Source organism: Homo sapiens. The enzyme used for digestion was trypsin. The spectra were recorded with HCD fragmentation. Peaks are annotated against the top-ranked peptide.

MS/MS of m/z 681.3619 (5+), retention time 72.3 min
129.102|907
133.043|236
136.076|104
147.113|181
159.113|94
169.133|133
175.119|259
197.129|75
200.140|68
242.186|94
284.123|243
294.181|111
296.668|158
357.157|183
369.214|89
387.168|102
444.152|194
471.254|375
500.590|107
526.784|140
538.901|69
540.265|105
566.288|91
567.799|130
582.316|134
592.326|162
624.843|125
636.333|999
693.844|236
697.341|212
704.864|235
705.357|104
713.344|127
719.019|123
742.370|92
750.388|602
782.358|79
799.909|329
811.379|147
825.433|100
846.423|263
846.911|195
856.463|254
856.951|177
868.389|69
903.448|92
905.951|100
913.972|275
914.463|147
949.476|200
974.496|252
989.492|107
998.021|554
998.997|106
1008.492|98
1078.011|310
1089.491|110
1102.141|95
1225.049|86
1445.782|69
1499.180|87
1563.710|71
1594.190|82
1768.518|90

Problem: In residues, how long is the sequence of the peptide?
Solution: Length: 30 residues.

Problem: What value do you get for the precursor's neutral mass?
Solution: The m/z less the proton mass (1.00728), all multiplied by 5, is 3401.773 Da.

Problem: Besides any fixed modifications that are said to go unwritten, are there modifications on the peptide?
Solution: Yes, it has carbamidomethylation on C13.

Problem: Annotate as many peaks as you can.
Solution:
y1+ 175.119
y4+ 592.326
y4++ 296.668
y9++ 567.799
y10++ 636.333
y11++ 693.844
y12++ 750.388
y12+++ 500.590
y13++ 799.909
y14++ 856.463
y15++ 913.972
y17++ 998.021
y18+++ 719.019
b2+ 242.186
b5+ 471.254
b7+ 697.341
b8+ 825.433
b10++ 526.784
b12++ 624.843
b13++ 704.864
b16++ 846.423
y17-NH3++ 989.492
int. PV-CO 169.133
int. PV 197.129
int. PAD 284.123
int. PVC[+57.0215] 357.157
int. C[+57.0215]PAD 444.152
immonium C(cam) 133.043

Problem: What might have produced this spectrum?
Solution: KLGGDPEKINPVC[+57.0215]PADLVIDHSIQVDFNRR (very high, 99%)

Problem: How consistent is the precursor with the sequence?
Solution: Theoretical m/z = 681.3576, thus error = +6.4 ppm.

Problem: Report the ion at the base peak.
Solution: m/z 636.333: y10++, the last 10 residues (HSIQVDFNRR), charge 2+.

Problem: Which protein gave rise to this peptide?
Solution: Cytoplasmic aconitate hydratase (ACO1, P21399), residues 106 to 135.

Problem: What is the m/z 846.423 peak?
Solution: What appears at m/z 846.423 is b16++, namely the first 16 residues (KLGGDPEKINPVCPAD), charge 2+.